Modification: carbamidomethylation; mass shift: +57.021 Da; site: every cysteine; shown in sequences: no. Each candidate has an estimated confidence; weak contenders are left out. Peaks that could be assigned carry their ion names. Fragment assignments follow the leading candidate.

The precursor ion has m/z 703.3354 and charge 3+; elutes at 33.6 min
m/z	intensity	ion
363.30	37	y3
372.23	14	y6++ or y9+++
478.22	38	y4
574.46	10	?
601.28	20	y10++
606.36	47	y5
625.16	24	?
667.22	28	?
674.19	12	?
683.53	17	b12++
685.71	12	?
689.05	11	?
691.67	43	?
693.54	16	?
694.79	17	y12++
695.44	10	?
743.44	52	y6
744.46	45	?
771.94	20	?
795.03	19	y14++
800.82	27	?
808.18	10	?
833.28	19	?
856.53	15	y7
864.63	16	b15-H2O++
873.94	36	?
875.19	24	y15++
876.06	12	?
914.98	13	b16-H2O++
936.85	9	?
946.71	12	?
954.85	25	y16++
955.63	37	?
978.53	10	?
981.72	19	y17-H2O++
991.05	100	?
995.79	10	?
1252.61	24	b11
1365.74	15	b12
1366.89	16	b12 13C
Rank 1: KACCTVSTSQELHKDTSR (prob. 99%)
PTMs: only the fixed ones; Molecular formula: C83H142N28O32S2; Monoisotopic mass: 2106.9786 Da; Mass error: +2.7 ppm; Explained intensity: 46%; Bonds covered: 10 of 17; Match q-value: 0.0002; Neutral mass: 2106.984 Da; Residues the ladder does not order: K1-A2, T5-V6, S7-T8, S9-E11, T16-R18

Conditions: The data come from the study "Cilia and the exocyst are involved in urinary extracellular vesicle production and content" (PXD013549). The origin of the sample is Canis lupus familiaris. Experimental condition: strain: MDCK; material: extracellular vesicles from conditioned medium; medium: MEM with 5% exosome-depleted FBS; extract: ultracentrifugation pellet, tryptic digest. Enzyme used for proteolysis: trypsin. MS/MS acquired on LTQ Orbitrap Elite. Fragments were measured at unit resolution, so match them within 0.5 m/z.